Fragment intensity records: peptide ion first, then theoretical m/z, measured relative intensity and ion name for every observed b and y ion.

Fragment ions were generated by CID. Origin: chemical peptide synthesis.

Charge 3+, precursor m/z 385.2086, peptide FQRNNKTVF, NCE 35
166.086 46 y1
216.621 1 b3 2+
265.155 2 y2
273.643 2 b4 2+
276.134 7 b2
330.664 5 b5 2+
361.695 2 y6 2+
394.712 9 b6 2+
432.235 2 b3
439.746 34 y7 2+
445.236 11 b7 2+
494.297 100 y4
503.775 37 y8 2+
546.278 1 b4
608.340 1 y5
660.321 2 b5
788.416 2 b6

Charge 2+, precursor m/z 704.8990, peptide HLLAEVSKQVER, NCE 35
251.150 44 b2
304.162 3 y2
364.234 9 b3
373.711 3 y6 2+
403.230 6 y3
423.246 2 y7 2+
435.271 11 b4
439.758 1 b8 2+
487.767 2 y8 2+
503.788 1 b9 2+
523.285 6 y9 2+
531.289 15 y4
553.322 2 b10 2+
564.314 19 b5
579.828 12 y10 2+
617.843 2 b11 2+
636.370 32 y11 2+
659.383 14 y5
663.382 25 b6
746.416 36 y6
750.414 8 b7
845.484 35 y7
878.509 8 b8
974.527 32 y8
1006.568 2 b9
1045.564 62 y9
1105.636 5 b10
1158.648 100 y10
1234.679 12 b11
1271.732 6 y11

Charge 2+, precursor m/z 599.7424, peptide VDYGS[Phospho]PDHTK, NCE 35
215.103 8 b2
248.160 7 y2
378.166 5 b3
382.652 2 y6 2+
385.219 10 y3
411.163 1 y7 2+
435.187 21 b4
476.166 7 b8 2+
492.695 100 y8 2+
500.246 3 y4
526.690 2 b9 2+
764.297 6 y6
814.266 5 b7
821.319 17 y7
951.324 5 b8
984.382 15 y8
1052.372 3 b9
1099.409 3 y9

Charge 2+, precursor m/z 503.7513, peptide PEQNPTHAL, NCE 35
203.139 5 y2
227.103 31 b2
269.653 2 y5 2+
326.674 2 y6 2+
340.198 18 y3
355.161 21 b3
390.704 9 y7 2+
402.685 65 b7 2+
438.204 100 b8 2+
441.246 11 y4
455.225 3 y8 2+
469.204 29 b4
538.298 49 y5
566.257 2 b5
652.341 22 y6
667.305 9 b6
780.400 55 y7
804.363 12 b7
875.401 2 b8
909.442 8 y8

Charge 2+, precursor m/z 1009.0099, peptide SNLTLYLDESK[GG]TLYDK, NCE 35
315.166 3 b3
416.214 7 b4
425.203 28 y3
529.298 11 b5
538.287 18 y4
549.277 1 y8 2+
606.791 2 y9 2+
639.335 44 y5
663.333 3 y10 2+
689.846 1 b11 2+
692.361 16 b6
740.370 1 b12 2+
744.864 9 y11 2+
796.912 2 b13 2+
801.406 10 y12 2+
805.445 16 b7
851.930 19 y13 2+
878.444 3 b14 2+
881.473 23 y6
908.472 9 y14 2+
920.472 12 b8
935.957 4 b15 2+
965.494 6 y15 2+
968.505 45 y7
1049.515 9 b9
1097.547 40 y8
1136.547 7 b10
1212.574 98 y9
1325.658 97 y10
1378.685 10 b11
1479.733 7 b12
1488.722 100 y11
1592.817 16 b13
1601.806 25 y12
1702.853 10 y13
1755.880 12 b14
1870.907 6 b15

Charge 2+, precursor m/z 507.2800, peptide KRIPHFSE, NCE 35
148.060 1 y1
235.092 25 y2
285.203 11 b2
308.640 1 y5 2+
316.703 9 b5 2+
365.182 1 y6 2+
382.161 16 y3
390.237 100 b6 2+
398.287 15 b3
433.753 58 b7 2+
443.233 6 y7 2+
495.340 4 b4
519.220 5 y4
616.273 18 y5
632.399 48 b5
729.357 8 y6
779.468 10 b6
885.458 4 y7

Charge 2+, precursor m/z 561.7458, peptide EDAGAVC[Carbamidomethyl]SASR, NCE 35
175.119 2 y1
245.077 4 b2
262.151 21 y2
316.114 3 b3
333.188 7 y3
340.163 1 y6 2+
373.135 1 b4
404.193 4 y8 2+
420.220 24 y4
439.711 15 y9 2+
444.173 12 b5
497.225 15 y10 2+
543.241 34 b6
580.251 100 y5
679.319 59 y6
703.272 4 b7
750.356 10 y7
790.304 2 b8
807.378 16 y8
861.341 7 b9
878.415 9 y9
948.373 3 b10

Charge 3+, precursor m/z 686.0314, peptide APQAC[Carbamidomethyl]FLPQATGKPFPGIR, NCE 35
297.156 8 b3
343.703 2 y6 2+
368.193 8 b4
407.750 2 y7 2+
442.277 9 y4
486.785 2 y9 2+
522.303 3 y10 2+
528.224 6 b5
586.333 1 y11 2+
589.346 2 y5
634.859 81 y12 2+
675.292 5 b6
691.401 7 y13 2+
764.935 46 y14 2+
788.376 16 b7
814.493 2 y7
844.951 71 y15 2+
871.515 9 y8
880.469 100 y16 2+
885.429 1 b8
944.499 47 y17 2+
972.562 4 y9
1013.487 2 b9
1043.600 4 y10
1084.524 3 b10
1185.572 3 b11
1242.594 2 b12
1268.711 6 y12

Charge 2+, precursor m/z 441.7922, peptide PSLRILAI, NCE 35
132.102 10 y1
185.092 12 b2
203.139 38 y2
227.642 8 b4 2+
284.184 7 b5 2+
298.176 6 b3
316.223 3 y3
340.726 37 b6 2+
376.245 100 b7 2+
429.307 3 y4
454.277 11 b4
567.361 15 b5
585.408 7 y5
680.445 82 b6
698.492 21 y6
751.482 68 b7
785.524 16 y7